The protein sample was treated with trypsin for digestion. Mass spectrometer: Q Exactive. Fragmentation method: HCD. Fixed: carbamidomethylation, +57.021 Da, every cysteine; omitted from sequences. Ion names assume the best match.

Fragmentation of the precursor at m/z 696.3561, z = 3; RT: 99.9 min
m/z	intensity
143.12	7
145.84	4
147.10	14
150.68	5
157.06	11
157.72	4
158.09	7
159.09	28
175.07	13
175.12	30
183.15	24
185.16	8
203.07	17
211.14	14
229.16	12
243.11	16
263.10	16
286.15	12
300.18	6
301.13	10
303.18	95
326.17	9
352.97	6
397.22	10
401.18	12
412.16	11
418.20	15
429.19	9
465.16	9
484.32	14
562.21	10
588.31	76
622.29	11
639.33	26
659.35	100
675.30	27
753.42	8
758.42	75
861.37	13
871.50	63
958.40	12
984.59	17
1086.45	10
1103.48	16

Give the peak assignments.
y1 +R 175.12
y3 +GA 303.18
y4 +D 418.20
y6 +GL 588.31
y7 +A 659.35
y8 +V 758.42
y9 +L 871.50
y10 +I 984.59
b2 +SD 203.07
b4 +FD 465.16
b6 +PL 675.30
b7 +W 861.37
b9 +NQ 1103.48
y1-NH3 158.09
y3-NH3 286.15
y4-NH3 401.18
b8-NH3 958.40
b9-NH3 1086.45
a2 175.07
int. PL-CO 183.15
int. PL 211.14
int. NQ 243.11
int. DF 263.10
int. WN 301.13
int. DPL 326.17
int. PLW 397.22
int. WNQ 429.19
int. PLWNQ 639.33
imm(W) 159.09

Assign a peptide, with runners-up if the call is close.
- SDFDPLWNQILVAGLDGAR (prob. 99%)

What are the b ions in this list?
b2, b4, b6, b7 and b9.

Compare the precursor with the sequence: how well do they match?
m/z calculated: 696.3567. Resulting error: -0.9 ppm.

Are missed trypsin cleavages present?
None were missed.